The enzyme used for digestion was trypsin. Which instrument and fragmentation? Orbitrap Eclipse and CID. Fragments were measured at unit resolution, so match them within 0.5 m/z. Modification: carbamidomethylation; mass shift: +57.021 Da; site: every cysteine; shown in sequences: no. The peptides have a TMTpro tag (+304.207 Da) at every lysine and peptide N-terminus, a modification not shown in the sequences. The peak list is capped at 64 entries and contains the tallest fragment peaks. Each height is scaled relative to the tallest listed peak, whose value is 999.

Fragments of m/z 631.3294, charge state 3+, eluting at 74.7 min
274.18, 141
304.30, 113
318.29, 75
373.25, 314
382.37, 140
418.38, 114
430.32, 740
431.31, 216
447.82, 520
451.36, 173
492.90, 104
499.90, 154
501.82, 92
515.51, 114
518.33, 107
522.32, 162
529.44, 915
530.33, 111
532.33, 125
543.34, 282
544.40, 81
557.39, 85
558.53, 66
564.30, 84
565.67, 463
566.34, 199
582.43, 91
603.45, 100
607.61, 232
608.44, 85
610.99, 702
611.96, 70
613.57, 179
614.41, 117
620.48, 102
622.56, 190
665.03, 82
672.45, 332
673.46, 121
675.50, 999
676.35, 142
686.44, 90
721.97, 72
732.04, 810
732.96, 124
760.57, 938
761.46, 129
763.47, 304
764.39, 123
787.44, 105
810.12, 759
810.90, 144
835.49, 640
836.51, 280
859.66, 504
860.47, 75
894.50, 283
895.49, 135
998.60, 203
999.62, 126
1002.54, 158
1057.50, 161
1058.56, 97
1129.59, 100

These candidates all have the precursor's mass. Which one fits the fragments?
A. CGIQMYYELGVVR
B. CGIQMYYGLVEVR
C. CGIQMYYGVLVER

Select A (CGIQMYYELGVVR).

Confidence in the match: 99%
Annotation:
m/z 274.18: y2
m/z 318.29: b3(2+)
m/z 373.25: y3
m/z 418.38: y7(2+)
m/z 430.32: y4
m/z 431.31: y4 isotope
m/z 499.90: y8(2+)
m/z 522.32: b2
m/z 529.44: b6(2+)
m/z 543.34: y5
m/z 544.40: y5 isotope
m/z 565.67: y9(2+)
m/z 610.99: b7(2+)
m/z 620.48: y10-H2O(2+)
m/z 672.45: y6
m/z 673.46: y6 isotope
m/z 675.50: b8(2+)
m/z 732.04: b9(2+)
m/z 760.57: b10(2+)
m/z 763.47: b4
m/z 764.39: b4 isotope
m/z 810.12: b11(2+)
m/z 835.49: y7
m/z 836.51: y7 isotope
m/z 859.66: b12(2+)
m/z 894.50: b5
m/z 895.49: b5 isotope
m/z 998.60: y8
m/z 999.62: y8 isotope
m/z 1057.50: b6
m/z 1058.56: b6 isotope
m/z 1129.59: y9